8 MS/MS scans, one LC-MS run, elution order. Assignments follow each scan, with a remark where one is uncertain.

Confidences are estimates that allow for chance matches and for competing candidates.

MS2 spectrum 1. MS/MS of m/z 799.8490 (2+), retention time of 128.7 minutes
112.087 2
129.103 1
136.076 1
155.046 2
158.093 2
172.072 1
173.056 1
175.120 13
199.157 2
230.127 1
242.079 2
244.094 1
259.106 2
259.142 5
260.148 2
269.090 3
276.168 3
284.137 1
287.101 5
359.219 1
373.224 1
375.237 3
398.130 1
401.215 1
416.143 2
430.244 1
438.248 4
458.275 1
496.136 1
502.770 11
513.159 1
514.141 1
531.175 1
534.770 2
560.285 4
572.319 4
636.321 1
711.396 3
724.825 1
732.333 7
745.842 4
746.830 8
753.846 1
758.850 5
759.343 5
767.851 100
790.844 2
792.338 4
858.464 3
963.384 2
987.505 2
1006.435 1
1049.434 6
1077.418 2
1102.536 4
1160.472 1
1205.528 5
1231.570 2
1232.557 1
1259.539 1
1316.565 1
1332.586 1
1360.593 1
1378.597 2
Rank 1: (fo)-SGNEDEFRNM(ox)VTR - 75% / S(fo)GNEDEFRNM(ox)VTR - 15%
Assignments (best match):
- 112.09: immonium R-NH3
- 155.05: b2-H2O
- 158.09: y1-NH3
- 173.06: b2
- 175.12: y1
- 259.11: a3
- 259.14: y2-NH3
- 269.09: b3-H2O
- 276.17: y2
- 287.10: b3
- 375.24: y3
- 398.13: b4-H2O
- 416.14: b4
- 458.28: y4-CH4SO
- 502.77: y8-CH4SO^2
- 513.16: b5-H2O
- 514.14: b5-NH3
- 531.18: b5
- 534.77: y8^2
- 572.32: y5-CH4SO
- 636.32: y5
- 767.85: precursor-CH4SO^2
- 790.84: precursor-H2O^2
- 963.38: b8
- 1049.43: a9
- 1077.42: b9
- 1160.47: b10-CH4SO
- 1259.54: b11-CH4SO

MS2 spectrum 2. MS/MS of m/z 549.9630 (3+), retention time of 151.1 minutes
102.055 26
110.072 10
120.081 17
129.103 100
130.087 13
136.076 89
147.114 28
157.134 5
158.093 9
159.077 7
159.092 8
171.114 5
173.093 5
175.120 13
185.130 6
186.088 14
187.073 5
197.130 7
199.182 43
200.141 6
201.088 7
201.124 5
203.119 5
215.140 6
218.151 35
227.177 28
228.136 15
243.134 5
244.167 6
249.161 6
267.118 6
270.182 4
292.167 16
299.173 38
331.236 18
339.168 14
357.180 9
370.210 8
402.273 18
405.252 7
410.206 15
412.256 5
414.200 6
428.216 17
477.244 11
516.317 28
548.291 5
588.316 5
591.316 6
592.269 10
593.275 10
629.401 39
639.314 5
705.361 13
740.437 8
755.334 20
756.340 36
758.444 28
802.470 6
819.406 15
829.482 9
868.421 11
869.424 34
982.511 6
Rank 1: YKLGENNAELNALAK - 99%
Explained intensity: 61%
Assignments:
- 102.06: immonium E
- 129.10: y1-H2O
- 130.09: y1-NH3
- 136.08: immonium Y
- 147.11: y1
- 200.14: y2-H2O
- 201.12: y2-NH3
- 218.15: y2
- 292.17: b2
- 299.17: int(LNA)
- 331.24: y3
- 339.17: int(ELN-H2O)
- 357.18: int(ELN)
- 370.21: int(NALA)
- 402.27: y4
- 405.25: b3
- 410.21: b7^2
- 412.26: int(LNAL)
- 414.20: int(LGEN)
- 428.22: int(NAEL)
- 516.32: y5
- 591.32: b5
- 629.40: y6
- 705.36: b6
- 740.44: y7-H2O
- 758.44: y7
- 819.41: b7
- 829.48: y8

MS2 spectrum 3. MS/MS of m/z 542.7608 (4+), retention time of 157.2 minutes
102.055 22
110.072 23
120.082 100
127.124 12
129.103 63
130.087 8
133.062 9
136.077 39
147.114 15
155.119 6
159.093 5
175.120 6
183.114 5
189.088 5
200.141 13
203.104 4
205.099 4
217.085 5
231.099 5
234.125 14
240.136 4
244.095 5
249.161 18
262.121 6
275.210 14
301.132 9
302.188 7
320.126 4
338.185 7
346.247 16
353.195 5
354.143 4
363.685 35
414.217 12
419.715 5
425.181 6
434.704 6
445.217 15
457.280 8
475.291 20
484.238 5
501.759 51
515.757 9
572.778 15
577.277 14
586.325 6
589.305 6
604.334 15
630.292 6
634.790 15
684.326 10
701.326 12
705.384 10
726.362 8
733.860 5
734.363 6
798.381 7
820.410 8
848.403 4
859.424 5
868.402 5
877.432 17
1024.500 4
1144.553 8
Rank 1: LYHSEAFT(-h2o)VNFGDTEEAKK - 85%
Explained intensity: 70%
Assignments:
- 102.06: immonium E
- 110.07: immonium H
- 120.08: immonium F
- 129.10: y1-H2O
- 130.09: y1-NH3
- 136.08: immonium Y
- 147.11: y1
- 155.12: int(T(-h2o)V-CO)
- 183.11: int(T(-h2o)V)
- 189.09: int(SE-CO)
- 200.14: int(AK)
- 203.10: int(TE-CO)
- 205.10: int(FG)
- 217.09: int(SE)
- 231.10: int(TE)
- 234.13: int(NF-CO)
- 249.16: a2
- 262.12: int(NF)
- 275.21: y2
- 301.13: int(YH)
- 320.13: int(FGD)
- 346.25: y3
- 353.20: y6^2
- 354.14: int(HSE)
- 414.22: b3
- 425.18: int(HSEA)
- 457.28: y4-H2O
- 475.29: y4
- 515.76: b9^2
- 572.78: b10^2
- 586.33: y5-H2O
- 604.33: y5
- 630.29: b5
- 701.33: b6
- 705.38: y6
- 734.36: y13^2
- 820.41: y7
- 848.40: b7
- 859.42: y8-H2O
- 877.43: y8
- 1024.50: y9
- 1144.55: b10

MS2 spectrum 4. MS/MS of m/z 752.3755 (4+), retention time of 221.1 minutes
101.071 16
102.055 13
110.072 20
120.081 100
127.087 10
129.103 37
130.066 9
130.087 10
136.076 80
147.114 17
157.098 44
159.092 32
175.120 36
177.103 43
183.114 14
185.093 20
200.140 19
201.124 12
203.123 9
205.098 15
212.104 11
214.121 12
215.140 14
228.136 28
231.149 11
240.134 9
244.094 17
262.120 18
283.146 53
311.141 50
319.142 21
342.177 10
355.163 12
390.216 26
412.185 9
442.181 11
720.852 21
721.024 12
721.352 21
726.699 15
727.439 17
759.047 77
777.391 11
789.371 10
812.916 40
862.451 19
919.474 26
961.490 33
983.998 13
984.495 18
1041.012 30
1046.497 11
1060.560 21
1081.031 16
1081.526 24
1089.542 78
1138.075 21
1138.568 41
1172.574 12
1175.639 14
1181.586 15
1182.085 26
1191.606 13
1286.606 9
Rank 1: GFGGVQVSPPNENVAIHNPFRP(ox)WWER - 35% / GFGGVQVSPPNENVAIHNPFRPW(ox)WER - 20% / GFGGVQVSPPNENVAIHNPFRPWW(ox)ER - 20%
Assignments (best match):
- 101.07: immonium Q
- 102.06: immonium E
- 110.07: immonium H
- 120.08: immonium F
- 129.10: int(GV-CO)
- 157.10: int(GV)
- 159.09: immonium W
- 175.12: y1
- 177.10: a2
- 185.09: int(SP)
- 200.14: int(VQ-CO)
- 205.10: b2
- 212.10: int(PN)
- 214.12: int(NV)
- 228.14: int(VQ)
- 244.09: int(NE)
- 262.12: b3
- 319.14: b4
- 342.18: int(GGVQ)
- 720.85: y10^2
- 721.35: y10^2 M+1
- 726.70: y17^3
- 759.05: y18^3
- 777.39: y11^2
- 789.37: y5
- 812.92: y12^2
- 862.45: y13^2
- 919.47: y14^2
- 984.00: y15^2
- 984.50: y15^2 M+1
- 1041.01: y16^2
- 1081.03: y17-NH3^2
- 1081.53: y17-NH3^2 M+1
- 1089.54: y17^2
- 1138.08: y18^2
- 1138.57: y18^2 M+1
- 1172.57: y8-NH3
- 1181.59: y19^2
- 1182.09: y19^2 M+1
- 1286.61: y9-NH3

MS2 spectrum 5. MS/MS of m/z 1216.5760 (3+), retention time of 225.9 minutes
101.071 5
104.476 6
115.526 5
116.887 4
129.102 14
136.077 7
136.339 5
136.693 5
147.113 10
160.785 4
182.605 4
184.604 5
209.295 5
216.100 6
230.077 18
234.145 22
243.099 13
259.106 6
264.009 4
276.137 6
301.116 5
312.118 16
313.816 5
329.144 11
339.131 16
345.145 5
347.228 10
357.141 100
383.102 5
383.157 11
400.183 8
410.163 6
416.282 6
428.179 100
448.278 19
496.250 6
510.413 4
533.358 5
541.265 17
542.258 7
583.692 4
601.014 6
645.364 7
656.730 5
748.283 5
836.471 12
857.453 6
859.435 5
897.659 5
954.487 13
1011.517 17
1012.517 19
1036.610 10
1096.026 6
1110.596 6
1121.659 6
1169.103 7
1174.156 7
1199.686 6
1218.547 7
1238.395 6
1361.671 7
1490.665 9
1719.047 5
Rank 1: (fo)-VDNALQSGNSQESVTEQDSKDSTYSLSSTLTLSK - 40%
Assignments:
- 101.07: immonium Q
- 129.10: y1-H2O
- 136.08: immonium Y
- 147.11: y1
- 216.10: int(QS)
- 230.08: int(DN)
- 234.15: y2
- 243.10: b2
- 259.11: int(SGN)
- 301.12: int(DNA)
- 329.14: a3
- 339.13: b3-H2O
- 347.23: y3
- 357.14: b3
- 400.18: a4
- 410.16: b4-H2O
- 428.18: b4
- 448.28: y4
- 541.27: b5
- 836.47: y8
- 859.44: y16^2
- 1096.03: y20^2

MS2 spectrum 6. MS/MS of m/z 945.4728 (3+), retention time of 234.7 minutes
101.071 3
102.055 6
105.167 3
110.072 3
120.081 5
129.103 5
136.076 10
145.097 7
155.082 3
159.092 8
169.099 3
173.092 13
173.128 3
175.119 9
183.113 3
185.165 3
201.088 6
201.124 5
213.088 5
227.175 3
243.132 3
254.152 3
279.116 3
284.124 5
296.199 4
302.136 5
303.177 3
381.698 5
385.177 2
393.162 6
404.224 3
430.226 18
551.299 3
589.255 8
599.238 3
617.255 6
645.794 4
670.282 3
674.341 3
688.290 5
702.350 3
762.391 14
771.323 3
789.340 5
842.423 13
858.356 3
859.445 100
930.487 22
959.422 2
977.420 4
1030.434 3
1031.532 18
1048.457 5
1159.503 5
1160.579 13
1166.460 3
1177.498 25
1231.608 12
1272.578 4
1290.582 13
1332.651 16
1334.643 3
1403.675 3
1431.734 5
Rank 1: ATN(deam)GSGQATSTAELLVTAETAPPNFTQR - 90%
Explained intensity: 86%
Assignments:
- 101.07: immonium Q
- 102.06: immonium E
- 120.08: immonium F
- 145.10: a2
- 155.08: b2-H2O
- 169.10: int(AP)
- 173.09: b2
- 173.13: int(VT-CO)
- 175.12: y1
- 183.11: int(VT-H2O)
- 201.09: int(AE)
- 201.12: int(VT)
- 227.18: int(LL)
- 243.13: int(EL)
- 284.12: int(TAE-H2O)
- 302.14: int(TAE)
- 303.18: y2
- 381.70: y6^2
- 404.22: y3
- 430.23: y7^2
- 551.30: y4
- 589.26: a7
- 599.24: b7-H2O
- 617.26: b7
- 670.28: b8-H2O
- 688.29: b8
- 762.39: y6
- 771.32: b9-H2O
- 789.34: b9
- 842.42: y7-NH3
- 858.36: b10-H2O
- 859.45: y7
- 930.49: y8
- 959.42: b11-H2O
- 977.42: b11
- 1030.43: b12-H2O
- 1031.53: y9
- 1048.46: b12
- 1159.50: b13-H2O
- 1160.58: y10
- 1177.50: b13
- 1231.61: y11
- 1272.58: b14-H2O
- 1290.58: b14
- 1332.65: y12
- 1403.68: b15
- 1431.73: y13

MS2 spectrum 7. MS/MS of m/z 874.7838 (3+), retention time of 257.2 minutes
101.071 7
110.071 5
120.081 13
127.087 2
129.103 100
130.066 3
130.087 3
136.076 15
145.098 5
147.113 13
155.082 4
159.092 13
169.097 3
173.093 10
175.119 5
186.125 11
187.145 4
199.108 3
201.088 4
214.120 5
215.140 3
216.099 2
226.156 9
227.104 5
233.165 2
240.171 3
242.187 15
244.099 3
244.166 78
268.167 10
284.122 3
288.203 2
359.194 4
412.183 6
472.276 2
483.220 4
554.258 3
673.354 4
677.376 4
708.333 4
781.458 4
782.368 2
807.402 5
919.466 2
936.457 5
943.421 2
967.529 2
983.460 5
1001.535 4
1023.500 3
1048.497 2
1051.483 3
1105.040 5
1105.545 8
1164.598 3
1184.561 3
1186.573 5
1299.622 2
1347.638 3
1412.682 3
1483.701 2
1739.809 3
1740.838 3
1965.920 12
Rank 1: ATLKPEGQAALDQLYSQLSNLDPK and a sodium ion in place of a proton (+21.982 Da), position not fixed by the fragments - 40%
Assignments:
- 101.07: immonium Q
- 129.10: y1-H2O
- 130.09: y1-NH3
- 136.08: immonium Y
- 145.10: a2
- 147.11: y1
- 155.08: b2-H2O
- 173.09: b2
- 226.16: y2-H2O
- 244.17: y2
- 268.17: b3-H2O
- 359.19: y3
- 412.18: int(PEGQ)
- 472.28: y4
- 483.22: int(PEGQA)
- 554.26: int(PEGQAA)
- 673.35: y6
- 967.53: b10
- 1001.54: y9
- 1105.04: y20^2
- 1105.55: y20^2 M+1
- 1164.60: y10

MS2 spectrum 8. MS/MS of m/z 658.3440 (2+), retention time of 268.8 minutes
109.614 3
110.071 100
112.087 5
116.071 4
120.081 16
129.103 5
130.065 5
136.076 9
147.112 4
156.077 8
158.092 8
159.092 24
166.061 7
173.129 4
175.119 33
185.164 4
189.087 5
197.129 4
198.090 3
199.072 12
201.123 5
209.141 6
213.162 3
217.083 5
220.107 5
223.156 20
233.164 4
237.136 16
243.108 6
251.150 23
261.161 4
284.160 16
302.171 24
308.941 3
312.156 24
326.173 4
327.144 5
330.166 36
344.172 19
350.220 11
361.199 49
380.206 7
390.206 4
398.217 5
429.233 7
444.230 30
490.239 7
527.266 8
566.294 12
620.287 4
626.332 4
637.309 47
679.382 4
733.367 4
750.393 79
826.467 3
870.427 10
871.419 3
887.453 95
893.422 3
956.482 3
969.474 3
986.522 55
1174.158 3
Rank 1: (fo)-TSIVHLFEWR - 85%
Explained intensity: 87%
Assignments:
- 110.07: immonium H
- 112.09: immonium R-NH3
- 120.08: immonium F
- 158.09: y1-NH3
- 159.09: immonium W
- 173.13: int(SI-CO)
- 175.12: y1
- 185.16: int(IV-CO)
- 189.09: a2
- 199.07: b2-H2O
- 201.12: int(SI)
- 209.14: int(VH-CO)
- 213.16: int(IV)
- 217.08: b2
- 223.16: int(HL-CO)
- 233.16: int(LF-CO)
- 237.14: int(VH)
- 251.15: int(HL)
- 261.16: int(LF)
- 302.17: a3
- 312.16: b3-H2O
- 330.17: b3
- 344.17: y2-NH3
- 350.22: int(IVH)
- 361.20: y2
- 398.22: int(HLF)
- 429.23: b4
- 444.23: y6^2
- 490.24: y3
- 527.27: int(HLFE)
- 566.29: b5
- 620.29: y4-NH3
- 637.31: y4
- 679.38: b6
- 733.37: y5-NH3
- 750.39: y5
- 870.43: y6-NH3
- 887.45: y6
- 986.52: y7

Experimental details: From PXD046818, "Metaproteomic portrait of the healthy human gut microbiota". The sample: organism: human gut metagenome; material: feces; clinical group: healthy. Cleaved with trypsin. For these measurements the instrument was orbitrap and fragmentation was done by HCD.